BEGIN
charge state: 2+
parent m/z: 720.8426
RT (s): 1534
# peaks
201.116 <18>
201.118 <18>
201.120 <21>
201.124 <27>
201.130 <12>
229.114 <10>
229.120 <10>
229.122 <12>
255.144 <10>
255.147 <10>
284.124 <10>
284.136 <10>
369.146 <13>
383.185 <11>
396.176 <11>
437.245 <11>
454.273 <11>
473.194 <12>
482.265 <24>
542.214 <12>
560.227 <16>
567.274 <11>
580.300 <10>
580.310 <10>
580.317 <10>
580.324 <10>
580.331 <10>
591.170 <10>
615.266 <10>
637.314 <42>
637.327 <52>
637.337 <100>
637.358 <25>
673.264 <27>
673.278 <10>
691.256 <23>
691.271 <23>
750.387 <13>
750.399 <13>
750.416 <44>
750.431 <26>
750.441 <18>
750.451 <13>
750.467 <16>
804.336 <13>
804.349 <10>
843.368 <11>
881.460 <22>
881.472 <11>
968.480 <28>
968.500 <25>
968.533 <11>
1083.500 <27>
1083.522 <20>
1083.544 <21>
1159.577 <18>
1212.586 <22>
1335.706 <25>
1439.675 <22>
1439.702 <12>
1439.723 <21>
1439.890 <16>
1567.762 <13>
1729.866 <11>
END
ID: DLEDSMIGPEVVH
Match probability: 0.99
Molecular formula: C61H97N15O23S
Calculated monoisotopic mass: 1439.6602 Da
Precursor error: +7.2 ppm
Cleavages seen: 8 of 12
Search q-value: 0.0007
Species: Homo sapiens
Residues the ladder does not order: D1-L2, P9-V11, V12-H13
Fragment assignments: 255.144 [y2], 580.310 [y5], 637.327 [y6], 750.416 [y7], 881.460 [y8], 968.480 [y9], 1083.522 [y10], 1212.586 [y11], 229.120 [b2], 473.194 [b4], 560.227 [b5], 691.256 [b6], 804.349 [b7], 542.214 [b5-H2O], 673.264 [b6-H2O], 843.368 [b8-H2O], 201.124 [a2], 284.124 [GPE internal]

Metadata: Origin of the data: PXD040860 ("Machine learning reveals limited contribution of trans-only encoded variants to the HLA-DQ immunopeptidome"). This one is from Homo sapiens. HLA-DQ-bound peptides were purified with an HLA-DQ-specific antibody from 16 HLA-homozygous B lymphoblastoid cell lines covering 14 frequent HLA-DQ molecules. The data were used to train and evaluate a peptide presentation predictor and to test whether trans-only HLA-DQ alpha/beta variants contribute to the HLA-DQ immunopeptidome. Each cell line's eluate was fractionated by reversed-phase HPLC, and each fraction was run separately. Experimental condition: run type: fraction series; strain: IHW09075; material: HLA-homozygous B lymphoblastoid cells; medium: RPMI with 15% fetal bovine serum and sodium pyruvate; extract: HLA-DQ-bound peptides (SPVL3 antibody affinity eluate); fraction: RP-HPLC fraction 21. These peptides were analyzed without prior protease digestion. Acquisition was done on TripleTOF 5600.